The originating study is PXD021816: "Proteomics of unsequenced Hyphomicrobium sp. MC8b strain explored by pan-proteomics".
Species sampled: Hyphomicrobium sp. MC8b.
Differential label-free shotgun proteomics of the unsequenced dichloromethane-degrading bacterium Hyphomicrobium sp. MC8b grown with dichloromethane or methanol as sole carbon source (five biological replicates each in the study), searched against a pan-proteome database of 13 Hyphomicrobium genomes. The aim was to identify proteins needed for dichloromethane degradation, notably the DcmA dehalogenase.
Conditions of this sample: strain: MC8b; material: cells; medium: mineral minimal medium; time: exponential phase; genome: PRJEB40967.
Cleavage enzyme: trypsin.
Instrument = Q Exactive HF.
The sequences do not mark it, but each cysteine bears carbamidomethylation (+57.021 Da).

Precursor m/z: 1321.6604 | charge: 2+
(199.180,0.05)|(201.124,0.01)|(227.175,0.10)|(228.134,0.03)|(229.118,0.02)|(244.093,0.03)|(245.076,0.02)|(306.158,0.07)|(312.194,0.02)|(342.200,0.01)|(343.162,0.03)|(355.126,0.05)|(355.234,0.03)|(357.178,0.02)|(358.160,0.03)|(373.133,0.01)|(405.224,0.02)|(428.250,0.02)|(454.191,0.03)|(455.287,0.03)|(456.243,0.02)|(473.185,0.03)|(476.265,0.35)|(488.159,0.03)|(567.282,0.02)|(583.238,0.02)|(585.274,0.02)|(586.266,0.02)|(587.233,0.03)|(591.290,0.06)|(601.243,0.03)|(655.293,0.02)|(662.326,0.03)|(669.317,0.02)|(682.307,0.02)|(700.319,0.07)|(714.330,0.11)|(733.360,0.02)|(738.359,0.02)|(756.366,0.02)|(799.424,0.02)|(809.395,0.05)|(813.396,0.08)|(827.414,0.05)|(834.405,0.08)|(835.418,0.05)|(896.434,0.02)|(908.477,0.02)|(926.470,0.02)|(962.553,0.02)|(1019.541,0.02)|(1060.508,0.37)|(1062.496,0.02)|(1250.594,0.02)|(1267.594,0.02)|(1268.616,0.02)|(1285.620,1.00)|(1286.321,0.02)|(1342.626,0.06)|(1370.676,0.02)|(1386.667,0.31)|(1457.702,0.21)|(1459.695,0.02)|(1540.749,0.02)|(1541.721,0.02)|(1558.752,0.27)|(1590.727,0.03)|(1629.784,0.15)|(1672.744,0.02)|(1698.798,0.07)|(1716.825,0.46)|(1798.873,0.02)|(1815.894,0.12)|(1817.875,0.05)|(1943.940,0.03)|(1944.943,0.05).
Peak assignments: 199.180 is a2 | 201.124 is int LD-CO | 227.175 is b2 | 228.134 is int GAV | 229.118 is int LD | 244.093 is int DGA | 245.076 is int DE | 306.158 is y2 | 342.200 is int LLD | 343.162 is int DGAV | 357.178 is int ADAV | 358.160 is int LDE | 373.133 is int EDGA | 405.224 is y3 | 455.287 is b4 | 473.185 is int LDED | 476.265 is y4 | 591.290 is y5 | 662.326 is y6 | 733.360 is y7 | 738.359 is b7-H2O | 756.366 is b7 | 809.395 is b8-H2O | 827.414 is b8 | 834.405 is y8 | 908.477 is b9-H2O | 926.470 is b9 | 1060.508 is y10 | 1267.594 is y12-H2O | 1285.620 is y12 | 1386.667 is y13 | 1457.702 is y14 | 1540.749 is y15-H2O | 1541.721 is y15-NH3 | 1558.752 is y15 | 1629.784 is y16 | 1698.798 is y17-H2O | 1716.825 is y17 | 1798.873 is y18-NH3 | 1815.894 is y18 | 1943.940 is y20 | 1944.943 is y20+i
Best hit: LLLDEDGAVSATATPQPETAADAVMR
Confidence: fairly high
Also possible: none
Modified residues: none
Calculated monoisotopic mass: 2641.2905 Da
Share of listed intensity explained: 81%
Cleavages seen: 19 of 25
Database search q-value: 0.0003
Precursor neutral mass: 2641.306 Da
Residues whose order the peaks leave open: L3-D4, E5-D6, P15-Q16, P17-E18, M25-R26